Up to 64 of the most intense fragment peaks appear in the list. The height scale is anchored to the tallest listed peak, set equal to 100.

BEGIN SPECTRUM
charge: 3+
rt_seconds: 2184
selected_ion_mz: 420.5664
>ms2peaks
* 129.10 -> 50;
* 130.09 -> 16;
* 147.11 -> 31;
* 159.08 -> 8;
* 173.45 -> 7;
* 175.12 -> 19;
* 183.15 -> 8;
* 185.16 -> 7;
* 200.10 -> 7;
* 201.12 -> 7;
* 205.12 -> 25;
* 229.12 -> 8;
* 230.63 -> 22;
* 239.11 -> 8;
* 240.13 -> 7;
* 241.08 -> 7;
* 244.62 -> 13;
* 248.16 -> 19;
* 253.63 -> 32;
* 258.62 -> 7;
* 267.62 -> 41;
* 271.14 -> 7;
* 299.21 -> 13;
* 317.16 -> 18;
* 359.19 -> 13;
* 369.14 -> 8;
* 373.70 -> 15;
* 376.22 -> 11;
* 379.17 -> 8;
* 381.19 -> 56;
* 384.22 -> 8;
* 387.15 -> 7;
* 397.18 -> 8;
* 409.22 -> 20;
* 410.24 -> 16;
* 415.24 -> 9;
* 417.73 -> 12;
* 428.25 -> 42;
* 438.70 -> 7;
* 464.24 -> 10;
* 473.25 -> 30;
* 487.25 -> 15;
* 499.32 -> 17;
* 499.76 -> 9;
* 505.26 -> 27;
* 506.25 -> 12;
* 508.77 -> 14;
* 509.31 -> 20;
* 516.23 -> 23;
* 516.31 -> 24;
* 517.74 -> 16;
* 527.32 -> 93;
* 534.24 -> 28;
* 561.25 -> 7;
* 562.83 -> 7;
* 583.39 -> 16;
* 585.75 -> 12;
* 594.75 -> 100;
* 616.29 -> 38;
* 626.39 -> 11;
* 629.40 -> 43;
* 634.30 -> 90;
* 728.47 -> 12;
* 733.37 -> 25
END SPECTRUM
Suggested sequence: KAVEVVEEQTK 99%
Modified residues: none
Formula: C54H94N14O20
Monoisotopic mass: 1258.6769 Da
Error: +0.4 ppm
Explained intensity: 43%
Bonds covered: 8 of 10
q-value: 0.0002
Neutral mass: 1258.677 Da
Stretches of unproven order: K1-V3
Fragment matches: 147.11 -> y1+, 248.16 -> y2+, 376.22 -> y3+, 505.26 -> y4+, 634.30 -> y5+, 733.37 -> y6+, 299.21 -> b3+, 428.25 -> b4+, 527.32 -> b5+, 626.39 -> b6+, 129.10 -> y1-H2O+, 130.09 -> y1-NH3+, 359.19 -> y3-NH3+, 487.25 -> y4-H2O+, 244.62 -> y4-NH3++, 616.29 -> y5-H2O+, 410.24 -> b4-H2O+, 509.31 -> b5-H2O+, 499.32 -> a5+, 369.14 -> internal EEQ-H2O, 387.15 -> internal EEQ
Probably co-isolated: HTASHVLAQAVK [z=3] - 239.11 -> b2+, 397.18 -> b4+, 516.31 -> y5+, 534.24 -> b5+, 629.40 -> y6+, 728.47 -> y7+

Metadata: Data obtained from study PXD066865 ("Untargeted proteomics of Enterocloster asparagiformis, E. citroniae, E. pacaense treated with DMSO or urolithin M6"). Sample conditions: material: cell lysate; treatment: vehicle (DMSO); time: 4 h. The enzyme used for digestion was trypsin. Which instrument? Orbitrap Fusion.